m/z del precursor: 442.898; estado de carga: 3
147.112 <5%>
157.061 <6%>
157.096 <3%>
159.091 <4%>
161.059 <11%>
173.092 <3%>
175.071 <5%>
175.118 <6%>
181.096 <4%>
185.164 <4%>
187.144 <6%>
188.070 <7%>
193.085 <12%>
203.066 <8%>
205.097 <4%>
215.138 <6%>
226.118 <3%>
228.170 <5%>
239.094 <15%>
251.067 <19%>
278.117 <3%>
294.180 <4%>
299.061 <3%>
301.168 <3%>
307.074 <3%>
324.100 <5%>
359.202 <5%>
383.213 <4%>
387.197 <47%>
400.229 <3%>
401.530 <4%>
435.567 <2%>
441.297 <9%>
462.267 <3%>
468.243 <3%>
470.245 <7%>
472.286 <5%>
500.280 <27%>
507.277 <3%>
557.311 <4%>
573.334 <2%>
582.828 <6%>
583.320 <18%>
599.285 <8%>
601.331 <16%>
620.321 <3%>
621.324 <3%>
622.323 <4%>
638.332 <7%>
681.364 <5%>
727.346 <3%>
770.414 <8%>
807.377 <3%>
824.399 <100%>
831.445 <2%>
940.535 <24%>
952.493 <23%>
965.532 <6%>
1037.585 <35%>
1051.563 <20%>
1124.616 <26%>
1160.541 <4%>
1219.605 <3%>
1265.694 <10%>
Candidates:
#1 SDSPPRPQPAFK (confident, 99%)
Modified residues: none | Theoretical neutral mass: 1325.6728 Da | Share of listed intensity explained: 18% | Bonds covered: 7 of 11 | From protein: Reticulon-4 (RTN4, Q9NQC3) | Taxon: Homo sapiens | Order not shown by the fragments: P5-Q8, P9-A10
Fragment ions: 1037.585 -> y9, 1124.616 -> y10, 940.535 -> y8, 203.066 -> b2, 175.071 -> a2, 147.112 -> y1, 294.180 -> y2, 462.267 -> y4, 620.321 -> y11++

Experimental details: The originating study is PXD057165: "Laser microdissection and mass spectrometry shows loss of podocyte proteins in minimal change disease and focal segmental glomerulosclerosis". In terms of species, the sample is from Homo sapiens. Digestion protease: trypsin. Which instrument? Q Exactive.